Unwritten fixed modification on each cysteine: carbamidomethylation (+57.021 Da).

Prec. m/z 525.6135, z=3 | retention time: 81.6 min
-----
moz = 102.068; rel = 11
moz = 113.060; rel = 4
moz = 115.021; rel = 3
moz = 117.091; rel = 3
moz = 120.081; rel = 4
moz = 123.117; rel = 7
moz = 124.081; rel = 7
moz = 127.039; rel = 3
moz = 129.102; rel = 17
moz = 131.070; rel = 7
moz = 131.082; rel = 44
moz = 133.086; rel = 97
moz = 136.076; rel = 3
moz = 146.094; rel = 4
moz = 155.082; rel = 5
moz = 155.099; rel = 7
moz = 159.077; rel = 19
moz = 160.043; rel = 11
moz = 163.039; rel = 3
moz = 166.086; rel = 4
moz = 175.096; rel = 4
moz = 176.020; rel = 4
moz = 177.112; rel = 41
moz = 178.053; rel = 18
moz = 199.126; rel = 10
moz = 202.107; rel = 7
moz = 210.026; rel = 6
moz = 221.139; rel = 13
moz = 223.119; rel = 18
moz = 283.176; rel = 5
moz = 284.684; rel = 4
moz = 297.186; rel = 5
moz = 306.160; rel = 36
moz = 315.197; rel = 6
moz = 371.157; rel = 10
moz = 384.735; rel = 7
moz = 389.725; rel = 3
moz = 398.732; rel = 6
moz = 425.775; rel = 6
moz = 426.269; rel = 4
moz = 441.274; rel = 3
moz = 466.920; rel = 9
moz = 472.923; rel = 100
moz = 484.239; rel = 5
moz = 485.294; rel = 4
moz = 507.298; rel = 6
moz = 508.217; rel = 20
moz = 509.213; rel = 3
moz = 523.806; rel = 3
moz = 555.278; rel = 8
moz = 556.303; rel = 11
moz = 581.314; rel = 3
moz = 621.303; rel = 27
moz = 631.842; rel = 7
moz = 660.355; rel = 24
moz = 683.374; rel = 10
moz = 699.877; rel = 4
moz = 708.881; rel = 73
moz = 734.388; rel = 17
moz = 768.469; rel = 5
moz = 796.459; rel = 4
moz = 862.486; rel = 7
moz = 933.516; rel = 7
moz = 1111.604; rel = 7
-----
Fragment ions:
y13^3: 472.923
y13^2: 708.881
a2: 131.082
y2: 306.160
y5: 621.303
y12^2: 660.355
y4: 508.217
b2: 159.077
y6: 734.388
int PGTD: 371.157
int PGTDLA: 555.278
y7: 862.486
y11^2: 631.842
y8: 933.516
int PGTDL: 484.239
y13-H2O^2: 699.877
y9^2: 523.806
y10^2: 581.314
Candidate sequences: {"SAPGTDLAKILSDMR": "firm"}
Modified residues: none
Chemical formula: C66H115N19O23S
Calculated monoisotopic mass: 1573.8134 Da
Error: +3.3 ppm
Bond coverage: 11 of 14
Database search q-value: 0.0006
Protein match: Keratin, type I cytoskeletal 19 (KRT19, P08727)
Observed mass: 1573.819 Da

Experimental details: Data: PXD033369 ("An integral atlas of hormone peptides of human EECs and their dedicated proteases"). This one is from Homo sapiens. Sample details: genotype: CPE knockout. Prep note: protease digestion skipped. Spectra were acquired on Orbitrap Exploris 480.